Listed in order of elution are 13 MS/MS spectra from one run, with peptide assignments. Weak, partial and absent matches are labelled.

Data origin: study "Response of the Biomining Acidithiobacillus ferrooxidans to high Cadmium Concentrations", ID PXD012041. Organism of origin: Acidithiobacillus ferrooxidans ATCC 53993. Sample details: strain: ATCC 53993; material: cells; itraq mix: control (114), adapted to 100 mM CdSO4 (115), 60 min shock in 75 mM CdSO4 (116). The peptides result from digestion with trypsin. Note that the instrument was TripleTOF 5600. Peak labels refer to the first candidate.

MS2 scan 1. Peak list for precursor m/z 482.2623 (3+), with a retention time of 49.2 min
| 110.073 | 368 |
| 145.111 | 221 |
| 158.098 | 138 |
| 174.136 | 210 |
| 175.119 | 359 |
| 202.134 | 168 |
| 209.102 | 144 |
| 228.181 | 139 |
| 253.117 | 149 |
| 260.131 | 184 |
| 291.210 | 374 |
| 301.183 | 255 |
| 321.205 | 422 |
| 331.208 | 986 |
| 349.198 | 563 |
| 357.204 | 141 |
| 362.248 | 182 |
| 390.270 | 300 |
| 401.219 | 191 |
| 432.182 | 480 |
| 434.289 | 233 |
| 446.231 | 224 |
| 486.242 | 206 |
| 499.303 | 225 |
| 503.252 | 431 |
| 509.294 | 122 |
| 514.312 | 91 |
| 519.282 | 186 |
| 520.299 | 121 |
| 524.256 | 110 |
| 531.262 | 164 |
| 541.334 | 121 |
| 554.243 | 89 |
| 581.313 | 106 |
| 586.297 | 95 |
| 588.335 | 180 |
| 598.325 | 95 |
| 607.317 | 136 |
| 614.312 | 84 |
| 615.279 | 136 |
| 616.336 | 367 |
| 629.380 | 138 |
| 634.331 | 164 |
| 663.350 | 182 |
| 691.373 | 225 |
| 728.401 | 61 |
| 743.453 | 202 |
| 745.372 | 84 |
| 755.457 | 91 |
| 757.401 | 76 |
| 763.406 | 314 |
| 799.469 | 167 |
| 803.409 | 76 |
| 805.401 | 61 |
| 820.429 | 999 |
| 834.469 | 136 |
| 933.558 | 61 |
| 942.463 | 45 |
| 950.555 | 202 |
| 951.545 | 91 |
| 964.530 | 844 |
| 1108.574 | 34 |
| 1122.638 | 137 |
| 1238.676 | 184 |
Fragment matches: no assignments
Ranking: none found

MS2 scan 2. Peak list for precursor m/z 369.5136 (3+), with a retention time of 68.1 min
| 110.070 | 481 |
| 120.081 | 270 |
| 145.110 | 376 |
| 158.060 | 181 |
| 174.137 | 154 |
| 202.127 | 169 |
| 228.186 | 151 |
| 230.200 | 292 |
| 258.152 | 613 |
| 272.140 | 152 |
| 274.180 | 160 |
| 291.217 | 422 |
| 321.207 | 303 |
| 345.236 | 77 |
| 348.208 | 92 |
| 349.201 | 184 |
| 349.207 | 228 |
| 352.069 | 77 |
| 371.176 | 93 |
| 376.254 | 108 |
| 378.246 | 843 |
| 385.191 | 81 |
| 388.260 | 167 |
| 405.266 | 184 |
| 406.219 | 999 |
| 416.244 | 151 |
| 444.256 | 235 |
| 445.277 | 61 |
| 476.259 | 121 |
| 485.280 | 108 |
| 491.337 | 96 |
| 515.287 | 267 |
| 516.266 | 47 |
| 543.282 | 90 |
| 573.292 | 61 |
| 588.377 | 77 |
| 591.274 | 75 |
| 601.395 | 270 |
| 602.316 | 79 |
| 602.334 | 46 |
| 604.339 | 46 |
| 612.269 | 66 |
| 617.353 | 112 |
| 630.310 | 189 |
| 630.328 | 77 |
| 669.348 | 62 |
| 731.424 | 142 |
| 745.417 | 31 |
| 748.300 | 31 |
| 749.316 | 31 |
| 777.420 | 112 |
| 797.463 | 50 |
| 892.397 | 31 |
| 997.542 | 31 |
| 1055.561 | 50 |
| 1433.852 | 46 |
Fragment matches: 291.217 -> y1; 378.246 -> y2; 731.424 -> y5; 145.110 -> whole tag
Ranking:
1. [+42.0106]-MDSQPQSK[+144.1021], probability 35%
2. anything else, probability 65%

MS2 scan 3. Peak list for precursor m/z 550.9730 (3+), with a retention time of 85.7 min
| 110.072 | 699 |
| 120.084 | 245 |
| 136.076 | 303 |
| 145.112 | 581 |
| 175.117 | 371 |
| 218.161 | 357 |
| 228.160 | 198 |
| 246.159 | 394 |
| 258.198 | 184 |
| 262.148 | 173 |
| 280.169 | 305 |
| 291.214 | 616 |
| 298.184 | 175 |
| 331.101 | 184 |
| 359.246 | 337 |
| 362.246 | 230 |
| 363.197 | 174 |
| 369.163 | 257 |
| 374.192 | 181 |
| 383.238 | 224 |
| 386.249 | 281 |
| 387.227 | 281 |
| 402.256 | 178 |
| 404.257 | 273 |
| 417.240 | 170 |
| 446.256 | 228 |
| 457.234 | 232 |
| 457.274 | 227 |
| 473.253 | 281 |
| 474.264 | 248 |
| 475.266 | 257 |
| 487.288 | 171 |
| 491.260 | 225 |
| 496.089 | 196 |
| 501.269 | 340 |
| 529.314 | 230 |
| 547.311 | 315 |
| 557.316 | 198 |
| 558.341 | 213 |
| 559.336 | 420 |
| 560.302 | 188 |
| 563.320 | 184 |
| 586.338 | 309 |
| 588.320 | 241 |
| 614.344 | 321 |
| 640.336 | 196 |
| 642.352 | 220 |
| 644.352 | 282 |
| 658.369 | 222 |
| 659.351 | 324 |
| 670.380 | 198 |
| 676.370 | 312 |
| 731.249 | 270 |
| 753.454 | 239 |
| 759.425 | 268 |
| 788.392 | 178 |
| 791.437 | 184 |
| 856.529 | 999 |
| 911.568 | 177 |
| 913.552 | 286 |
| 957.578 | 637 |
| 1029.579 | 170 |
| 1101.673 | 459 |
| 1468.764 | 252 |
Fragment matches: no assignments
Ranking: unassigned

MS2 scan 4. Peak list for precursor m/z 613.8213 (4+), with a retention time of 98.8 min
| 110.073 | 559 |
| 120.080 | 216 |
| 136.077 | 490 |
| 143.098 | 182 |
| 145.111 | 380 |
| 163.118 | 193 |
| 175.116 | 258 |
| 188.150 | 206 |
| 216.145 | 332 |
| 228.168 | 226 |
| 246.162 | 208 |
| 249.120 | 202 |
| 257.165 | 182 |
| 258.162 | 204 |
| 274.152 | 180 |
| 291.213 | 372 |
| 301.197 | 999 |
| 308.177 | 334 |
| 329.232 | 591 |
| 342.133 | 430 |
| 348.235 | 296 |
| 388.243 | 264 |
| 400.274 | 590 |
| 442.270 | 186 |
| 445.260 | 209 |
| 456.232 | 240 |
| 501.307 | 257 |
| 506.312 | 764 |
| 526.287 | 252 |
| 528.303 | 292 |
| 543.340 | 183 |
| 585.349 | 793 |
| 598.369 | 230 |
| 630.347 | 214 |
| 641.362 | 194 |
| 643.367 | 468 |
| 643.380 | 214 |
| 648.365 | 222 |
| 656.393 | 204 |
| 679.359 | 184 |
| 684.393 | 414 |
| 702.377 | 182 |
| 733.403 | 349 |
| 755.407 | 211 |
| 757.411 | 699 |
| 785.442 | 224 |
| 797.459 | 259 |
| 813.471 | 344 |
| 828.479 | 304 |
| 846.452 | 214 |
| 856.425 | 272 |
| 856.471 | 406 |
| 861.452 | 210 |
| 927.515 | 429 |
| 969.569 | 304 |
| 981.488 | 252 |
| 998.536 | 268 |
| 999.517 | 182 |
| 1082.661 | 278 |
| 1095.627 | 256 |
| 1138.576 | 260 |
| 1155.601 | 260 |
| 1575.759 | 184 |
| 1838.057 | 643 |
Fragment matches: 291.213 -> y1; 348.235 -> y2; 216.145 -> b1; 757.411 -> b6; 679.359 -> b11 2+; 188.150 -> a1; 136.077 -> Y immonium
Ranking:
1. [+144.1021]-APEAMLRMAEIYQAIGQSGK[+144.1021], probability 25%
2. anything else, probability 75%

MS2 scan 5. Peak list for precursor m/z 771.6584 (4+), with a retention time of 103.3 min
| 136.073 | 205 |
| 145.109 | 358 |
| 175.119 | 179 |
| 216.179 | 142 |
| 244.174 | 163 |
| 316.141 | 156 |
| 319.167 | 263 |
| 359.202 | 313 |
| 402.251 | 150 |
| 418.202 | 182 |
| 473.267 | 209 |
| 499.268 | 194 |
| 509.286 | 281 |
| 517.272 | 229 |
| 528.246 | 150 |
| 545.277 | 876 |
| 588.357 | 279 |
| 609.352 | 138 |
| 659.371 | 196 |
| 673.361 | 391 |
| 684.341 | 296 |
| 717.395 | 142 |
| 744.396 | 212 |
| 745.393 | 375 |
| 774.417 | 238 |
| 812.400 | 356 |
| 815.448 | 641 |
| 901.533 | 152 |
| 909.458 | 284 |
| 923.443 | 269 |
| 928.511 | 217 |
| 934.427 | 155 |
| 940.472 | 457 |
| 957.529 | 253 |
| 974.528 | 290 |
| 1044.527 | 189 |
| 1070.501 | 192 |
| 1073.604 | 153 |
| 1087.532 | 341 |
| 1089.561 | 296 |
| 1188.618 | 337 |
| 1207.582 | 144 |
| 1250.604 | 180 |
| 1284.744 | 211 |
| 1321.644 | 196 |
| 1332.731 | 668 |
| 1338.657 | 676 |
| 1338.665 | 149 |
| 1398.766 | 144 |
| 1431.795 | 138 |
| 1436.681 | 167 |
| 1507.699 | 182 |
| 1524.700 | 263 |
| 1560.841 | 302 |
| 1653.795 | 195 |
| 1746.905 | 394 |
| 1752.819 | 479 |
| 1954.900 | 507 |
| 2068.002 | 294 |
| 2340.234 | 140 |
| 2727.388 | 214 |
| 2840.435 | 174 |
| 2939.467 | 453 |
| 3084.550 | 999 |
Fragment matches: no assignments
Ranking: none found

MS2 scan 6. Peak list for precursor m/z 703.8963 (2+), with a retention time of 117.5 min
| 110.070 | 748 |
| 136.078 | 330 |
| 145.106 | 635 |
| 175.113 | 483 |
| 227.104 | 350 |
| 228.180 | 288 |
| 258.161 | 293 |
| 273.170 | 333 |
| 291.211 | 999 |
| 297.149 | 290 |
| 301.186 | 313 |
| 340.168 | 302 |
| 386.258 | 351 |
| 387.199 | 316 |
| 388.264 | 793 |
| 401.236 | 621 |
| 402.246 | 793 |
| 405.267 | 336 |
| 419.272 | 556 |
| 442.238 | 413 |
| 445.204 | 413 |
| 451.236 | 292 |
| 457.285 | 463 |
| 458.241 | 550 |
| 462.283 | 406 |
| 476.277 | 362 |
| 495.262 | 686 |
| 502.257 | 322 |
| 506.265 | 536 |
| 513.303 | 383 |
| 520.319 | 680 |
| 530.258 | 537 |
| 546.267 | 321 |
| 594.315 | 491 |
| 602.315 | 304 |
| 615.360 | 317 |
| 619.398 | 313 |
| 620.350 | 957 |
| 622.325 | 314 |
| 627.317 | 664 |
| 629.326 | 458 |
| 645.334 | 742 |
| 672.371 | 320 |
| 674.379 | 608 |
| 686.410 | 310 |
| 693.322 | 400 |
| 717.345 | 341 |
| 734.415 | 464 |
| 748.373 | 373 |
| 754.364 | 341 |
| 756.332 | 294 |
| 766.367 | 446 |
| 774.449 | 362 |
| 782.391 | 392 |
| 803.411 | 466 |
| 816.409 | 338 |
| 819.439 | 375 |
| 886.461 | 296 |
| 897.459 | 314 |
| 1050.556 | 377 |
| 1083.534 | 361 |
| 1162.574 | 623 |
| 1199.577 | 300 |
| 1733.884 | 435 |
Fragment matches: no assignments
Ranking: unidentified

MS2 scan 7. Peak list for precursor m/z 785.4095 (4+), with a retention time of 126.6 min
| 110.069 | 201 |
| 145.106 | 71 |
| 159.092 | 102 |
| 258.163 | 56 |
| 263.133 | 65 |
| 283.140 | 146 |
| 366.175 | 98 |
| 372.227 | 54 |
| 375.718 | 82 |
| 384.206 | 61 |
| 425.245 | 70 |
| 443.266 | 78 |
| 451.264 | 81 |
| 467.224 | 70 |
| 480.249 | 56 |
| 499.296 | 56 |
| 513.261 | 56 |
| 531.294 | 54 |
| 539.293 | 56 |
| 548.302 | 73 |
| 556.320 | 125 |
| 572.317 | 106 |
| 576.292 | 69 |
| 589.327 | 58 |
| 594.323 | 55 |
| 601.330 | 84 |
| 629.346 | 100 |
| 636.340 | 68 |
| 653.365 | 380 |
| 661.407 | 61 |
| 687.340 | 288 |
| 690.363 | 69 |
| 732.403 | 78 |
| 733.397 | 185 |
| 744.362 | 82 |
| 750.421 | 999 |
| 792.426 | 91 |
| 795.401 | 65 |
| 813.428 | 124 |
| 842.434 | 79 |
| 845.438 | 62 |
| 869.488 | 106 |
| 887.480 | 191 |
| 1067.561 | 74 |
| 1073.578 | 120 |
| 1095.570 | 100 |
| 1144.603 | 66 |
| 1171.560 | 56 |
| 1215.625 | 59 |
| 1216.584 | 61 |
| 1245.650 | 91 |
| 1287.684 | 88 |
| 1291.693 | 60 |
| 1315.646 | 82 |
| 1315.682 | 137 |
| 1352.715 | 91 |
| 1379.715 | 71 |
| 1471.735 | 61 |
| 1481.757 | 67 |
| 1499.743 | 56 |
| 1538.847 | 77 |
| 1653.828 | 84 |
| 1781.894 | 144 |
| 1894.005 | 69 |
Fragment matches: no assignments
Ranking: no confident match

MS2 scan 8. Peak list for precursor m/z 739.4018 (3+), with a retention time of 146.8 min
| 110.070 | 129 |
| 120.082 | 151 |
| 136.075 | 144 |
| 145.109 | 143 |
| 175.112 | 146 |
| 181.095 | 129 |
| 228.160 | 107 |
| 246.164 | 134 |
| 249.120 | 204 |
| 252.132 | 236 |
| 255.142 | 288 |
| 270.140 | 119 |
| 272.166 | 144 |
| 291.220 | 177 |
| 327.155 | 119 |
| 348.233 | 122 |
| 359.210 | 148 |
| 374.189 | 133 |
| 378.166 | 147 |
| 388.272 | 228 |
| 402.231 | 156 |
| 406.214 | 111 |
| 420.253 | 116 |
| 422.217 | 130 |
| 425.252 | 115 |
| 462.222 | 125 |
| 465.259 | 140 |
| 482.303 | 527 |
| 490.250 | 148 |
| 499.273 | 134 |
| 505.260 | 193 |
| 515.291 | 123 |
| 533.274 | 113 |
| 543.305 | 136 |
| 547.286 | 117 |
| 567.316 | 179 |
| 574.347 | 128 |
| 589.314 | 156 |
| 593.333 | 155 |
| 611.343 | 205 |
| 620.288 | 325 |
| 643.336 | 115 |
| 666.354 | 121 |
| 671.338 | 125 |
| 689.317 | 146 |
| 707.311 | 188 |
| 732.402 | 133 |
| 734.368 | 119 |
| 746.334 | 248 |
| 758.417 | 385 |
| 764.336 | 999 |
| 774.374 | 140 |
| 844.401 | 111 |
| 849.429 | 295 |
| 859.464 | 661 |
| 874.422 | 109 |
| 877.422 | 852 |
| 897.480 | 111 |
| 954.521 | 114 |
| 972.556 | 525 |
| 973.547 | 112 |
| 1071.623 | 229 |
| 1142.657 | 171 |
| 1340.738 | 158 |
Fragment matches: no assignments
Ranking: unknown

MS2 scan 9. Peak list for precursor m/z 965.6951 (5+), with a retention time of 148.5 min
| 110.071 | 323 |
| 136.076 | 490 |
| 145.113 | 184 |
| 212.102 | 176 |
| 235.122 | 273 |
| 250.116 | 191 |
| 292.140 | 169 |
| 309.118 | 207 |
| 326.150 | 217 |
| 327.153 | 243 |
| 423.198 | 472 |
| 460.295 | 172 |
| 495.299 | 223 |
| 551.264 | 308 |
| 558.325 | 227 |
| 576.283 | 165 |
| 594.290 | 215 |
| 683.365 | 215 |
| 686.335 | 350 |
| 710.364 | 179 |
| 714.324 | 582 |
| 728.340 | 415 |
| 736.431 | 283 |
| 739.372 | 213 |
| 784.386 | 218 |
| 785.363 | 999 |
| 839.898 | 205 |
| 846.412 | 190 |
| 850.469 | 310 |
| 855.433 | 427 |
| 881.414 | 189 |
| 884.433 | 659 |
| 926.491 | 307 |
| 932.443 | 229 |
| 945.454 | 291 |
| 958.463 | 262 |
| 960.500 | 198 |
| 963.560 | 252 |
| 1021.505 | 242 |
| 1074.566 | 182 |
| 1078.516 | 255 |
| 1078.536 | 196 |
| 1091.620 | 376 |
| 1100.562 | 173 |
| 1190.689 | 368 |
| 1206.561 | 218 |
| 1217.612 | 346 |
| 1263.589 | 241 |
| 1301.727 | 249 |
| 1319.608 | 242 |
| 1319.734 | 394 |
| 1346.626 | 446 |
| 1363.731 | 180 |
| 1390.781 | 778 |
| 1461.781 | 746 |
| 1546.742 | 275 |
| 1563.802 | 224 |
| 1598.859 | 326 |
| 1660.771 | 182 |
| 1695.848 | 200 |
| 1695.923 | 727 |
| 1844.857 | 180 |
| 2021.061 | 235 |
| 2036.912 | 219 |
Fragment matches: no assignments
Ranking: unassigned

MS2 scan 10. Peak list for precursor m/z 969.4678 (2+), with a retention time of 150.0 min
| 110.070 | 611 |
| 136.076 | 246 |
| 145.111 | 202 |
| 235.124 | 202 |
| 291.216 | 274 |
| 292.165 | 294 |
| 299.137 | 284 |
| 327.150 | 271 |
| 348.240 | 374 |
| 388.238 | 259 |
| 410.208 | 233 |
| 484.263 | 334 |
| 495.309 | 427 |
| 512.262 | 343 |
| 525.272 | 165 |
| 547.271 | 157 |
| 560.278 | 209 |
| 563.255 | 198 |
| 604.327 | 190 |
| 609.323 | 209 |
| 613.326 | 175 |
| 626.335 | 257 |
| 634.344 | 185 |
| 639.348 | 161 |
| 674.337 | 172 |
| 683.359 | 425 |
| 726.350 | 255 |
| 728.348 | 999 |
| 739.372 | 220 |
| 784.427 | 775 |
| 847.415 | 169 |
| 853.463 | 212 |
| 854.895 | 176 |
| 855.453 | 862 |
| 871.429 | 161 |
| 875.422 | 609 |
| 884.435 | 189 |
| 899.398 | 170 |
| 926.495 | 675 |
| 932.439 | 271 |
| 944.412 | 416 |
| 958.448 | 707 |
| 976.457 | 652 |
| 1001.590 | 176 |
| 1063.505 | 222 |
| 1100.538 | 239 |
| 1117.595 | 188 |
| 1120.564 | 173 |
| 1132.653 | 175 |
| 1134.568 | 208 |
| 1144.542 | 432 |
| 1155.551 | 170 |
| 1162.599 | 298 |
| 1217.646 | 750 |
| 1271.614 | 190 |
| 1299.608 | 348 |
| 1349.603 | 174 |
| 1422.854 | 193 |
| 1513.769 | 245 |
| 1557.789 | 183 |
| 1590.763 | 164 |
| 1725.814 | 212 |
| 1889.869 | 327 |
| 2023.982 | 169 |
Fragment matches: no assignments
Ranking: unidentified

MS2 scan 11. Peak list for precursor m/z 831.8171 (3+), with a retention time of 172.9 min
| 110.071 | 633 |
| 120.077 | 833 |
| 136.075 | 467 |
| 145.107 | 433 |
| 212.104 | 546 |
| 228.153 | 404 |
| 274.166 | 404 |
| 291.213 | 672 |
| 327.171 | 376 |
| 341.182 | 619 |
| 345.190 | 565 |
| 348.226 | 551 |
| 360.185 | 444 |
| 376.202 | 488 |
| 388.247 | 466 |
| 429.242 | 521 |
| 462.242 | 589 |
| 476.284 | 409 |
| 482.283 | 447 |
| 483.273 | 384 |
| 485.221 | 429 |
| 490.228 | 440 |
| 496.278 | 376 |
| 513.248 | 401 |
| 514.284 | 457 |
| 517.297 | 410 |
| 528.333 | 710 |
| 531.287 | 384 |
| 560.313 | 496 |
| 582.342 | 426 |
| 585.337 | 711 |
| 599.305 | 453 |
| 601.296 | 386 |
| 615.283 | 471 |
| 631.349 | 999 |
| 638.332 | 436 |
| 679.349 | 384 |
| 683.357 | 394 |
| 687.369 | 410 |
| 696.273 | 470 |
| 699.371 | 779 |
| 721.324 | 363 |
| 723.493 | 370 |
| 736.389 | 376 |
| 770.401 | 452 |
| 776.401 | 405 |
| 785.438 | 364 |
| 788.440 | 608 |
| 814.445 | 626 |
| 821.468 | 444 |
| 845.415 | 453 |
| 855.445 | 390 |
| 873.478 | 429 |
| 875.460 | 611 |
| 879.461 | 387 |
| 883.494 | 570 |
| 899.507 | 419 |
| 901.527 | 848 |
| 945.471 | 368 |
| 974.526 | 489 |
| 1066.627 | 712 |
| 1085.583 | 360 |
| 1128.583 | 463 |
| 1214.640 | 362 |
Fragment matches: no assignments
Ranking: no confident match

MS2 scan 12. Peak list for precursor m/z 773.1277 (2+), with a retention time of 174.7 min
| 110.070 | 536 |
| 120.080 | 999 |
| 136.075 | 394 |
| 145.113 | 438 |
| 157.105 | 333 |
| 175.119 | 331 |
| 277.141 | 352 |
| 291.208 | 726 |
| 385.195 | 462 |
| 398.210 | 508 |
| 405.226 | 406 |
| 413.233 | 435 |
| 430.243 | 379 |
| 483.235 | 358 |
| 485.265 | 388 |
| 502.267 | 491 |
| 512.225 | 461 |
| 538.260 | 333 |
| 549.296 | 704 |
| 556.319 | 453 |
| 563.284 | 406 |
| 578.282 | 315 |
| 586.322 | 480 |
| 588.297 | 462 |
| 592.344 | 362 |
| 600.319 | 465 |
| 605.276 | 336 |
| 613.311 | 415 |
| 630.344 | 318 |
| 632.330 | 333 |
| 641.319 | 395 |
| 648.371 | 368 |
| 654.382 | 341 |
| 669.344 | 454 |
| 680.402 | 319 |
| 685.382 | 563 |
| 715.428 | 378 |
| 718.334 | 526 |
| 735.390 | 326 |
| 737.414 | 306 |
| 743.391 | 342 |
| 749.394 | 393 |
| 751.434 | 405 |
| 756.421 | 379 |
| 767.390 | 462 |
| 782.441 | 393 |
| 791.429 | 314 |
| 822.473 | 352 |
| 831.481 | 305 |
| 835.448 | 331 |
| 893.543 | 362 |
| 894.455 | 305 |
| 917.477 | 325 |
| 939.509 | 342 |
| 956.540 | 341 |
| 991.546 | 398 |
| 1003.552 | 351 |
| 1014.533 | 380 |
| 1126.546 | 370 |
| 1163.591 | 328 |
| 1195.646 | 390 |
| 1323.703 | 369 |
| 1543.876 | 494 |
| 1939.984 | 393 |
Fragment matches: no assignments
Ranking: not identified

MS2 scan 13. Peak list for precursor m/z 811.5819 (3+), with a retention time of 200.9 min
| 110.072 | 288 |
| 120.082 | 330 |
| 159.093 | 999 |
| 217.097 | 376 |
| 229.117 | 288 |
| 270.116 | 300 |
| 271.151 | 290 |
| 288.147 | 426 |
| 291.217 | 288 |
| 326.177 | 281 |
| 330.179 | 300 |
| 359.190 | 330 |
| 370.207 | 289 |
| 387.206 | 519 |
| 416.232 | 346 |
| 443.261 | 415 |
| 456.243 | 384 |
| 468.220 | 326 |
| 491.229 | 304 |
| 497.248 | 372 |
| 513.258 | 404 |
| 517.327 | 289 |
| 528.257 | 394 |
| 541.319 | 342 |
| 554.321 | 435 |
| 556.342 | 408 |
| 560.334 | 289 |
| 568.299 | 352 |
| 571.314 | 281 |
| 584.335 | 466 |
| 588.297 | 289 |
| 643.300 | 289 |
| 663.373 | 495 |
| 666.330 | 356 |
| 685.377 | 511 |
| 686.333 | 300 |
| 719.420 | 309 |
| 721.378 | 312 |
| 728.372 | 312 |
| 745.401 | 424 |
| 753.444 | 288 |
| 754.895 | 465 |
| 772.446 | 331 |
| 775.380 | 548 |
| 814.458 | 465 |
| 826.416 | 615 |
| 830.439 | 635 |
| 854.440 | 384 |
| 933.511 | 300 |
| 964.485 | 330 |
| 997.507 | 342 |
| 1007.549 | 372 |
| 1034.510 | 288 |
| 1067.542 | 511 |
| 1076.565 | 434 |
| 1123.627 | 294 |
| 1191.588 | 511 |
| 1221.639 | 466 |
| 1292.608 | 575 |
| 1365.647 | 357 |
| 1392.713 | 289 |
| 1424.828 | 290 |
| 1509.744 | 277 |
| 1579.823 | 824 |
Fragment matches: no assignments
Ranking: unassigned